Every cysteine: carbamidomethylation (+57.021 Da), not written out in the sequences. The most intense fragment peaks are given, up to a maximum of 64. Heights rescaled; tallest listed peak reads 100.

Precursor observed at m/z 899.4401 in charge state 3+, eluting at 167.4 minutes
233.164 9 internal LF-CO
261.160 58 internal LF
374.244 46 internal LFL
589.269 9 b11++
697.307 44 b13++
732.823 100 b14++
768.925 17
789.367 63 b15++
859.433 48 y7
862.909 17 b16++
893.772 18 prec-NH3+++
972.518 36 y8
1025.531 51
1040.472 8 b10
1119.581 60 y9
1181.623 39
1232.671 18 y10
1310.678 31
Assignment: AGQNRTPEGEHSEALFLTSSYVFR
Est. probability: 90%
Alternatives: none
Modifications: none; Theoretical neutral mass: 2695.2990 Da; Error: -0.2 ppm; Intensity explained: 80%; Protein match: O-succinylhomoserine sulfhydrylase (metZ, Q88LD4); Taxon: Pseudomonas putida; Observed mass: 2695.298 Da; Residues whose order the peaks leave open: A1-E10, S12-E13, T18-R24

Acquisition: Species sampled: Pseudomonas putida KT2440. Sample details: strain: PaW85 (KT2440 isogenic); material: whole cells; genotype: wild type; medium: M9 glucose + casamino acids; time: mid-log phase. The digesting enzyme was trypsin. The measurements were made on LTQ Orbitrap XL.